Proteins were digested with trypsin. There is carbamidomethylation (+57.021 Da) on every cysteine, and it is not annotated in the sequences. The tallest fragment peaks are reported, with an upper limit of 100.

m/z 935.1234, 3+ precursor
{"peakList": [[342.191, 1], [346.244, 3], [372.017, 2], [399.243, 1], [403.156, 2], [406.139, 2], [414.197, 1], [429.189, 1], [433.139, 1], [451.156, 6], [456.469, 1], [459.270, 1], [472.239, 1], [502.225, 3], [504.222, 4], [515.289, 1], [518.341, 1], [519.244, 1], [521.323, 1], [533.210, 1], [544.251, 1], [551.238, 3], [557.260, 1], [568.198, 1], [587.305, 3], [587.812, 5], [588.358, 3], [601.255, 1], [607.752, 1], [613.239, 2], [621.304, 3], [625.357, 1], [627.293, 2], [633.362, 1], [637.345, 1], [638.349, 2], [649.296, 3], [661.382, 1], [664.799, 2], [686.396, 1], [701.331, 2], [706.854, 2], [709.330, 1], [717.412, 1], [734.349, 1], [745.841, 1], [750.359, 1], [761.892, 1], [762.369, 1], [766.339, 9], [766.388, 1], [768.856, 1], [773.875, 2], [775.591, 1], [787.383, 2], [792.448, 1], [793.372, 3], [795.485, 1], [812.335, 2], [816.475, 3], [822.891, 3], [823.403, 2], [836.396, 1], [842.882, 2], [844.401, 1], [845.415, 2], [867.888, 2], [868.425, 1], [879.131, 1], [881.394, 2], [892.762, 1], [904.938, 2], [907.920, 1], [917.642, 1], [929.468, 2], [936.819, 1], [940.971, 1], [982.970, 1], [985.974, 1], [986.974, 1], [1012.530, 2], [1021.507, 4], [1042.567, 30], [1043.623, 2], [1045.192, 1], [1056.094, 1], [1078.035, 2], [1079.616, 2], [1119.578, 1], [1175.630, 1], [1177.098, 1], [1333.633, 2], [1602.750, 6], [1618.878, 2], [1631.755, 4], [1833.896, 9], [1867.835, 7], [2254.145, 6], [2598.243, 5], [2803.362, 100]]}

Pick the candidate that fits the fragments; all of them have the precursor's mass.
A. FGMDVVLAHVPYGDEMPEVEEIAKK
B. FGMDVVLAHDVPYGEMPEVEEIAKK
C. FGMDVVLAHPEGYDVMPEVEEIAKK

FGMDVVLAHPEGYDVMPEVEEIAKK, labeled C.

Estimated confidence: almost certain, 99%
Matched peaks:
- 346.244: y3
- 588.358: y5
- 717.412: y6
- 816.475: y7
- 1042.567: y9
- 587.305: y10++
- 1833.896: y16
- 985.974: y17++
- 1021.507: y18++
- 1078.035: y19++
- 2254.145: y20
- 1177.098: y21++
- 451.156: b4
- 649.296: b6
- 762.369: b7
- 627.293: b12++
- 766.339: b14++
- 881.394: b16++
- 621.304: a6
- 929.468: precursor-NH3+++
- 2803.362: precursor